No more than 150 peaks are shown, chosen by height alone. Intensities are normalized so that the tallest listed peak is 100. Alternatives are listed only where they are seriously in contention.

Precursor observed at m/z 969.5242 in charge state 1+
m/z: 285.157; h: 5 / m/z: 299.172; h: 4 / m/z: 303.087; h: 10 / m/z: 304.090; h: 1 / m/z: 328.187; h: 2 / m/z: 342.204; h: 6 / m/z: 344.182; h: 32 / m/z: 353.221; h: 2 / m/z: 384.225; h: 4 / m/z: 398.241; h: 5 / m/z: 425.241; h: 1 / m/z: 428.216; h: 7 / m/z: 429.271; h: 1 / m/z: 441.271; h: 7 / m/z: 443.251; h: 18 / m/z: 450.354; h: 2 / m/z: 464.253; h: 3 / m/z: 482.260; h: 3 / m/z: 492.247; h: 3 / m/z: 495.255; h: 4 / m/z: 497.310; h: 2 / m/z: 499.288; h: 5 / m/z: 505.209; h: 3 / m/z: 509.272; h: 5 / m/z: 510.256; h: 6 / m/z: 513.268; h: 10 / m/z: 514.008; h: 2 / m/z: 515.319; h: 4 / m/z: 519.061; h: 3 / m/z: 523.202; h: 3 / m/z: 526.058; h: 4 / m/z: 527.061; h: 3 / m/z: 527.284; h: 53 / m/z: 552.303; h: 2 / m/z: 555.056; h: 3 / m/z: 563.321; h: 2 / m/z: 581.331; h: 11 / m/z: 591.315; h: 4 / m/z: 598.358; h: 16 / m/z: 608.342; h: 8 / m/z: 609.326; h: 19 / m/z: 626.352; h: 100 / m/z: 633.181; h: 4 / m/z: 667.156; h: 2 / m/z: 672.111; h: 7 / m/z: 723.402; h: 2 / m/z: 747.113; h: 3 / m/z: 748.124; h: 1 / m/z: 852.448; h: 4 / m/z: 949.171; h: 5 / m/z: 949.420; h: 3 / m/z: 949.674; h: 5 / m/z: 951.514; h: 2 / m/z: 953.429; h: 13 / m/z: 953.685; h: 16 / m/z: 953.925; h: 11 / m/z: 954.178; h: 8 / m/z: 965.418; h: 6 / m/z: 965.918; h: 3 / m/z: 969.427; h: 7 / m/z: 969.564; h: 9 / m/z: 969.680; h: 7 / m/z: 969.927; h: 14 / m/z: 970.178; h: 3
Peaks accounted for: 626.352 -> b6; 527.284 -> b5; 344.182 -> y3; 609.326 -> b6-NH3; 443.251 -> y4; 598.358 -> a6; 608.342 -> b6-H2O; 441.271 -> int(IEVV); 428.216 -> b4; 510.256 -> b5-NH3; 342.204 -> int(IEV); 509.272 -> b5-H2O; 499.288 -> a5; 852.448 -> b8; 299.172 -> b3; 951.514 -> prec-H2O; 723.402 -> b7; 328.187 -> int(EVV); 425.241 -> y4-H2O
Best candidate: GQIEVVPEV
Confidence: high, 99%
Also possible: nothing close
Calculated mass: 968.5179 Da
Error: -1.0 ppm
Bond coverage: 6 of 8
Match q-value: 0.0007
Taxon: Homo sapiens
Neutral mass: 968.517 Da

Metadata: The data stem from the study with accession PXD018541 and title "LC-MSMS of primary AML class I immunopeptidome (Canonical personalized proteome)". This one is from Homo sapiens. The sample: material: leukemic blasts; clinical group: acute myeloid leukemia; extract: MHC class I peptides. The peptides were measured without protease digestion. Instrument: Q Exactive HF.